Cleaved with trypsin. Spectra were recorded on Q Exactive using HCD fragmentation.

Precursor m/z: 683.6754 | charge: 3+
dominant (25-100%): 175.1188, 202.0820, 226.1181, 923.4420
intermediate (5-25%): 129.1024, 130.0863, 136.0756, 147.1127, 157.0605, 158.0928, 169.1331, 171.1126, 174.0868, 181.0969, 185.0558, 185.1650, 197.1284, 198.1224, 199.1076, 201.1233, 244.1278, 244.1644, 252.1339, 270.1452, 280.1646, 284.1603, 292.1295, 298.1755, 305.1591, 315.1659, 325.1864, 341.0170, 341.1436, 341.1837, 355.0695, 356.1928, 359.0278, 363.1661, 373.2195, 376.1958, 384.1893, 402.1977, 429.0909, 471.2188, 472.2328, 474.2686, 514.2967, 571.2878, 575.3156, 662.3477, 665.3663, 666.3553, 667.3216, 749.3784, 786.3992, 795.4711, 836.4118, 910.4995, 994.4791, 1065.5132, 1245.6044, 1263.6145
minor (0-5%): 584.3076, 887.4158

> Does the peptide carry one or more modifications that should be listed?
No, none to report.

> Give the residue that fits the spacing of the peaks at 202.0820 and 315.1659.
The gap amounts to 113.0839; the matching residue is leucine or isoleucine (L/I) at residue mass 113.0841.

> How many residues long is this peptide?
21 residues.

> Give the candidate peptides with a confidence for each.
{"SNISSPVTPTAASSSSTTPTR": 0.99}

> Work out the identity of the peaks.
y1-NH3: 158.0928
int PV-CO: 169.1331
int TP-CO: 171.1126
a2: 174.0868
y1: 175.1188
int TP-H2O: 181.0969
b2-NH3: 185.0558
int PV: 197.1284
int TP: 199.1076
int IS: 201.1233
b2: 202.0820
int TAA-H2O: 226.1181
int TAA: 244.1278
int PTA-H2O: 252.1339
int PTA: 270.1452
int PVT-H2O: 280.1646
int SPV: 284.1603
int PVT: 298.1755
b3: 315.1659
int PTAA: 341.1837
y3-NH3: 356.1928
y3: 373.2195
b4-H2O: 384.1893
b4: 402.1977
b5-H2O: 471.2188
y4: 474.2686
y5: 575.3156
y6: 662.3477
y7: 749.3784
b8: 786.3992
y8: 836.4118
y9: 923.4420
y10: 994.4791
y11: 1065.5132
y13-H2O: 1245.6044
y13: 1263.6145